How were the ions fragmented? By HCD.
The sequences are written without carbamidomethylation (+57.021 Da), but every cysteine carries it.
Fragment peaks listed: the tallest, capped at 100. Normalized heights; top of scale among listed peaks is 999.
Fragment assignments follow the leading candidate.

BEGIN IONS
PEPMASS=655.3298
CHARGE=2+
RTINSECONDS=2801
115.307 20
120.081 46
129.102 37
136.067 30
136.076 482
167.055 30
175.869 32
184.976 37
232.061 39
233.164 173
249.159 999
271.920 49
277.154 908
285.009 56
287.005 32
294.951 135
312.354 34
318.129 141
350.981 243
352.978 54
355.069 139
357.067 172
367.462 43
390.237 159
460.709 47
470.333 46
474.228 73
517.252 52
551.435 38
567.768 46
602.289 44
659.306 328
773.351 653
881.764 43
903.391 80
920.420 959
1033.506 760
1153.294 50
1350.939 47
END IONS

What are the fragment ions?
318.13 is y3 +PSD | 474.23 is y4 +R | 602.29 is y5 +Q | 659.31 is y6 +G | 773.35 is y7 +N | 920.42 is y8 +F | 460.71 is y8++ | 1033.51 is y9 +L | 517.25 is y9++ | 277.15 is b2 +YL | 390.24 is b3 +L | 903.39 is y8-NH3 | 249.16 is a2 | 120.08 is immonium F | 136.08 is immonium Y

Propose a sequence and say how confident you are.
YLLFNGQRPSD (0.99)

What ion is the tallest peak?
The signal at m/z 249.159 is annotated a2: the first 2 residues (YL), charge 1+, minus CO.

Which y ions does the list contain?
y3, y4, y5, y6, y7, y8 and y9.